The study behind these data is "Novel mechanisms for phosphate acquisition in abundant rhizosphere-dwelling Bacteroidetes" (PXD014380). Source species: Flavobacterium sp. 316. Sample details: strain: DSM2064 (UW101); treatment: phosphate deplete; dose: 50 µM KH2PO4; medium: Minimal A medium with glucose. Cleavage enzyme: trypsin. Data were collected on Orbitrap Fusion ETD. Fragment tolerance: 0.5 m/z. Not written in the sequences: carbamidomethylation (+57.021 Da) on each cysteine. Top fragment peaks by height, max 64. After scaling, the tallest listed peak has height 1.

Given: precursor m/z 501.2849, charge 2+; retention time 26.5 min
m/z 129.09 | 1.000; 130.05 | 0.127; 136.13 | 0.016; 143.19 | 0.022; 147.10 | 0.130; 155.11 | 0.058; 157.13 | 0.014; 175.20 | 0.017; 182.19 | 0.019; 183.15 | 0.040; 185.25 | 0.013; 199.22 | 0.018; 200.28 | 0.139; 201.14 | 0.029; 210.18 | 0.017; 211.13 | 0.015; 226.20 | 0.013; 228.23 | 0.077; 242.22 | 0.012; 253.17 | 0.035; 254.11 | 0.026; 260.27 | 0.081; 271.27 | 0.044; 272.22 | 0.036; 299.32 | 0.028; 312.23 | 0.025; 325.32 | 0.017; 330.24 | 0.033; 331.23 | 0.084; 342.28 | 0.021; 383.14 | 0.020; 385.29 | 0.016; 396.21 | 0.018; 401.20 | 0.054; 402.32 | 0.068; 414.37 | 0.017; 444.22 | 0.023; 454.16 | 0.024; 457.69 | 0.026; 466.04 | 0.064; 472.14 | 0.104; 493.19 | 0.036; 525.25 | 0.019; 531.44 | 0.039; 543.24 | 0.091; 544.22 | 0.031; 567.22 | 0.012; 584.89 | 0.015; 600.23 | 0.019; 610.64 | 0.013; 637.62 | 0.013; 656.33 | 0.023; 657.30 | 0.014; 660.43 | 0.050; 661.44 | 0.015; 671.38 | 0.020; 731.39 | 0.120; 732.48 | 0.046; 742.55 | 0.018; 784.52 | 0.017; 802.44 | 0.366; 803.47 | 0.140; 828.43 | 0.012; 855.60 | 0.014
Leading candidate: AKAAEEAALK (prob. 0.99)
PTMs: none
Calculated mass: 1000.5553 Da
Precursor error: -0.1 ppm
Assigned peaks:
  129.09 y(1)-H2O
  802.44 y(8)
  803.47 y(8) M+1
  200.28 b(2)
  147.10 y(1)
  731.39 y(7)
  331.23 y(3)
  260.27 y(2)
  402.32 y(4)
  466.04 y(9)++
  660.43 y(6)
  732.48 y(7) M+1
  271.27 b(3)
  183.15 b(2)-NH3
  531.44 y(5)
  253.17 b(3)-H2O
  454.16 b(5)-NH3
  342.28 b(4)
  661.44 y(6) M+1